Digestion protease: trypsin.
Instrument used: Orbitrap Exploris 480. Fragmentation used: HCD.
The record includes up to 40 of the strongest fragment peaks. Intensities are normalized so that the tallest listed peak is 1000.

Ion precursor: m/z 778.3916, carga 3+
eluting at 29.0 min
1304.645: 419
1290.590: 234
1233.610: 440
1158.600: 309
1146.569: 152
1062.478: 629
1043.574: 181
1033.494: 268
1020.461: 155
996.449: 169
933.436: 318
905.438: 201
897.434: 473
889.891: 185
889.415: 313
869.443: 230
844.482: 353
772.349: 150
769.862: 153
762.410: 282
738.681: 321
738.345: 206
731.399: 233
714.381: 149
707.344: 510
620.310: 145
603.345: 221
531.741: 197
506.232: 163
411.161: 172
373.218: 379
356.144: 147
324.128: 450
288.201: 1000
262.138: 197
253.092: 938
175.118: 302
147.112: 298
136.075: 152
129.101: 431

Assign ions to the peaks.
{"129.101": "y1-H2O", "136.075": "Y immonium", "147.112": "y1", "356.144": "internal PEE", "531.741": "b9++", "603.345": "y5", "620.310": "b5", "707.344": "b6", "714.381": "y6-NH3", "731.399": "y6", "844.482": "y7", "905.438": "a8", "933.436": "b8", "1043.574": "y9", "1062.478": "b9", "1158.600": "y10", "1290.590": "b11"}

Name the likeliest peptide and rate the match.
ARQYTSPEEIDAQLQAEKQK
Confidence: secure, 99%